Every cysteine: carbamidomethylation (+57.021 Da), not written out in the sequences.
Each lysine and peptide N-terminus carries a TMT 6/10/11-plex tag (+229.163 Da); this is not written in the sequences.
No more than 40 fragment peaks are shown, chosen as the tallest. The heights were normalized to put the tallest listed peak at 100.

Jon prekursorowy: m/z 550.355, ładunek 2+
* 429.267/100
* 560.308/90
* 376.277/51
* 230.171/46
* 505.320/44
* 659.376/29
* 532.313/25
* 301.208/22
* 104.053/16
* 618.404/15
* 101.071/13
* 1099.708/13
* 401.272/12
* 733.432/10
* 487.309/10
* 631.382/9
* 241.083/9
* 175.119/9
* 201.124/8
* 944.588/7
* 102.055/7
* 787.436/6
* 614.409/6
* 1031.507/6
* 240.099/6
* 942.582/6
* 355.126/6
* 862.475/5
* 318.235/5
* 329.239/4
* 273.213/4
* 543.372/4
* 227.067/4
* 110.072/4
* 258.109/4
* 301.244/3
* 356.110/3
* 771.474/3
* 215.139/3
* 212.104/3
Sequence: VLTAPTLR (90%)
Mods: only the fixed ones
Calculated mass: 1098.6964 Da
Explained intensity: 14%
Bonds covered: 4 of 7
Protein: Carbohydrate deacetylase (YDJC, A8MPS7)
Protein's organism: Homo sapiens
Observed mass: 1098.695 Da
Order not fixed by the main ion series: L2-T3, P5-L7
Peak labels: {"175.119": "y1", "771.474": "y7", "329.239": "b1", "543.372": "b3", "614.409": "b4", "301.244": "a1", "1099.708": "parent", "230.171": "tag ion"}

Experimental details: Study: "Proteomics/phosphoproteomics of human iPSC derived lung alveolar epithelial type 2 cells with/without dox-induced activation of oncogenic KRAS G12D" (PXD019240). Species of origin: Homo sapiens. Sample details: strain: iPSC line with NKX2-1 GFP and SFTPC tdTomato reporters; material: iPSC-derived alveolar epithelial type 2 cells; genotype: doxycycline-inducible KRAS G12D in AAVS1; extract: whole proteome; tmt mix: doxycycline vs vehicle. Digest: trypsin. Instrument of acquisition: Q Exactive HF-X. Fragment m/z values are singly charged equivalents where a charge could be assigned, and as recorded otherwise.